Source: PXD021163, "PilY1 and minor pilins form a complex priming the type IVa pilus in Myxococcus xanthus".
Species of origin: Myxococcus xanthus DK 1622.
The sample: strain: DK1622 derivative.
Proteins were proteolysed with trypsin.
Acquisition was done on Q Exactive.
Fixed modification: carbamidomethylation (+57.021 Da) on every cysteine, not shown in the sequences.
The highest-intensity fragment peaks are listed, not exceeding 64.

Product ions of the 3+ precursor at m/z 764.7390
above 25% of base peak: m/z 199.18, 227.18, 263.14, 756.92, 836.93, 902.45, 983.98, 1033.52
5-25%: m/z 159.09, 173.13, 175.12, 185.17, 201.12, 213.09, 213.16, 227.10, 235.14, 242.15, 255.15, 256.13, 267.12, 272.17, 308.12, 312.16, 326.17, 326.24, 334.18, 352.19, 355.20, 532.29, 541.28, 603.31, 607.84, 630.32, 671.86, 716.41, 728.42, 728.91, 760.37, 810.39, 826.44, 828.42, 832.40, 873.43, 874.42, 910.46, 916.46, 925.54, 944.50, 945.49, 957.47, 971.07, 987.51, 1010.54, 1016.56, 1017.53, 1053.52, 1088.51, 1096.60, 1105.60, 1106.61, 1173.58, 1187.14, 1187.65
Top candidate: LIVYMCGLQNIRDAIPYPR (confidence 99%)
Elemental formula: C103H166N28O27S2 | Precursor error: +1.4 ppm | Intensity explained: 67% | Backbone bonds with an ion: 11 of 18 | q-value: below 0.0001 | Protein: Asparagine--tRNA ligase (asnS, Q1DA04) | Location: 441-459 | Neutral mass: 2291.195 Da | Residues whose order the peaks leave open: G7-L8, N10-D13, A14-I15, P16-Y17
Peaks accounted for: 199.18 [a2], 227.18 [b2], 1033.52 [y17^2], 983.98 [y16^2], 836.93 [y14^2], 902.45 [y15^2], 263.14 [internal-VY], 756.92 [y13^2], 532.29 [y4], 326.24 [b3], 716.41 [y6], 235.14 [internal-VY-CO], 175.12 [y1], 255.15 [y2-NH3], 185.17 [internal-IV-CO], 272.17 [y2], 213.16 [internal-IV], 671.86 [y11^2], 607.84 [y10^2], 828.42 [y14-NH3^2], 242.15 [internal-LQ]